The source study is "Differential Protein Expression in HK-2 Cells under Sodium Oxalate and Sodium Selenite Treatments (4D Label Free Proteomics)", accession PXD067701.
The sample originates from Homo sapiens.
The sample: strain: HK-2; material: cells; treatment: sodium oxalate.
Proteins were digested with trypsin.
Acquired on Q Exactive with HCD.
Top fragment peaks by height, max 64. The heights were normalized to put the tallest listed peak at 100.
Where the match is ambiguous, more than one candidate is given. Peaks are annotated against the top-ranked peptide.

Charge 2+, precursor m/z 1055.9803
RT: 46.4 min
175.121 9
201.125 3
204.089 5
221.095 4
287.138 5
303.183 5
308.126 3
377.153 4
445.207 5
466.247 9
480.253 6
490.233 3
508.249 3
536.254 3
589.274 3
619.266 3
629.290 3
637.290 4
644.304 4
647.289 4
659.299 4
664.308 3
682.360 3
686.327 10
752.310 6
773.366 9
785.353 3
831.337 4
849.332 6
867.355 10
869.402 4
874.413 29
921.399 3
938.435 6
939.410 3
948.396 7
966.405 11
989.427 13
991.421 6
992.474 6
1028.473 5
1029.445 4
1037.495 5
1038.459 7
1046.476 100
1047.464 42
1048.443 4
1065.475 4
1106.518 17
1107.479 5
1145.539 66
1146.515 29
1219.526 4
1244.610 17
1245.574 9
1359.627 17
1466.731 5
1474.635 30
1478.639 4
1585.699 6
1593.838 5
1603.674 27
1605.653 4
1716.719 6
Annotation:
y1+ +R 175.121
y2+ +Q 303.183
y3+ +Y 466.247
y5+ +GY 686.327
y6+ +S 773.366
y7+ +T 874.413
y8+ +D 989.427
y9+ +G 1046.476
y10+ +V 1145.539
y11+ +V 1244.610
y12+ +D 1359.627
y13+ +D 1474.635
y14+ +E 1603.674
b2+ +YG 221.095
b3+ +S 308.126
b5+ +SL 508.249
b6+ +E 637.290
b7+ +D 752.310
b8+ +D 867.355
b9+ +V 966.405
b10+ +V 1065.475
y9-NH3+ 1029.445
y14-H2O+ 1585.699
b4-H2O+ 377.153
b5-H2O+ 490.233
b6-H2O+ 619.266
b8-H2O+ 849.332
b9-H2O+ 948.396
b12-H2O+ 1219.526
a5+ 480.253
precursor-NH3++ 1047.464
int SL 201.125
Proposed peptide: YGSSLEDDVVGDTSGYYQR (confidence 99%)
PTMs: none
Chemical formula: C90H131N23O36
Calculated mass: 2109.9127 Da
Share of listed intensity explained: 72%
Backbone bonds with an ion: 15 of 18
Taxon: Homo sapiens
Precursor neutral mass: 2109.946 Da
Termini: one end was not made by the enzyme
Order not shown by the fragments: Y1-G2, S4-L5, G15-Y16